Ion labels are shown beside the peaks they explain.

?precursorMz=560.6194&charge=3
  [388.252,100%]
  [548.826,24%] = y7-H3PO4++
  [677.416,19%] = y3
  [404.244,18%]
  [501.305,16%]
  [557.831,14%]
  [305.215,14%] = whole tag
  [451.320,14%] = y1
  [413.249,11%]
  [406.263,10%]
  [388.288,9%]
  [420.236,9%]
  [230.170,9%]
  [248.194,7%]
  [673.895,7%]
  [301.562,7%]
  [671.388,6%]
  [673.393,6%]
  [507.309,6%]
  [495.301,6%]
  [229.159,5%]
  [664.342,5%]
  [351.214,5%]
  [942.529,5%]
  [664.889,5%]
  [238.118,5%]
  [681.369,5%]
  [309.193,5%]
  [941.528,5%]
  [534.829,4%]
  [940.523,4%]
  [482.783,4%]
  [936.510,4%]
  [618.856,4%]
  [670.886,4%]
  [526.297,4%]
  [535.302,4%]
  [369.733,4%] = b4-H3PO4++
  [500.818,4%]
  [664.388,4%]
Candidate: [+304.2071]-T[+79.9663]PPRS[+79.9663]PEK[+304.2071], firm
Mods: a TMTpro tag on the N-terminus, phosphorylation on T1, phosphorylation on S5 and a TMTpro tag on K8 | Formula: C55[13C]14H118N14[15N]4O25P2 | Theoretical neutral mass: 1678.8342 Da | Error: +1.3 ppm | Intensity explained: 19% | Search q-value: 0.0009

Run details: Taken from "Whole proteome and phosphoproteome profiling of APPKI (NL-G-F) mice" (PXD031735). In terms of species, the sample is from Mus musculus. Recorded for this sample: material: brain. Proteins were digested with trypsin. Mass spectrometer: Q Exactive HF. Fragmentation method: HCD.